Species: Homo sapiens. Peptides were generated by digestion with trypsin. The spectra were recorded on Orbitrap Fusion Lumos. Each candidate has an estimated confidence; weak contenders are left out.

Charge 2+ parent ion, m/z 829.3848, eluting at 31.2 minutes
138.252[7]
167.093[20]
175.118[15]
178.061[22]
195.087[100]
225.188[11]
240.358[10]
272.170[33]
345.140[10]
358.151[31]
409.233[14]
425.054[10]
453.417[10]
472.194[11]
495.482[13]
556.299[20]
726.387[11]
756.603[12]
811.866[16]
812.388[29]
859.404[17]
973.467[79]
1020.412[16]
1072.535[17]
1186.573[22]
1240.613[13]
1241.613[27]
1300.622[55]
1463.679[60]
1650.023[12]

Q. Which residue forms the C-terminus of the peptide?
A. Residue: arginine (R).

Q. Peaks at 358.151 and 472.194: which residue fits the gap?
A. Gap 114.043: asparagine (N), residue mass 114.043.

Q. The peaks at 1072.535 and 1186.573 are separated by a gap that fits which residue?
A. Measured gap 114.038 versus residue mass 114.043: a match to asparagine (N).

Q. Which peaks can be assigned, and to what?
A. 175.118 (y1), 272.170 (y2), 409.233 (y3), 556.299 (y4), 973.467 (y8), 1072.535 (y9), 1186.573 (y10), 1300.622 (y11), 1463.679 (y12), 195.087 (b2), 358.151 (b3), 472.194 (b4), 167.093 (a2)

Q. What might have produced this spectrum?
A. GHYNNVSC[Carbamidomethyl]AVFHPR
Est. probability: 0.99
Alternative assignments: none found

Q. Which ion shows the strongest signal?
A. The ion b2 gives the peak at m/z 195.087; it corresponds to the first 2 residues (GH), charge 1+.

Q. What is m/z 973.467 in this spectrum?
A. m/z 973.467, ion y8, the last 8 residues (SCAVFHPR), charge 1+.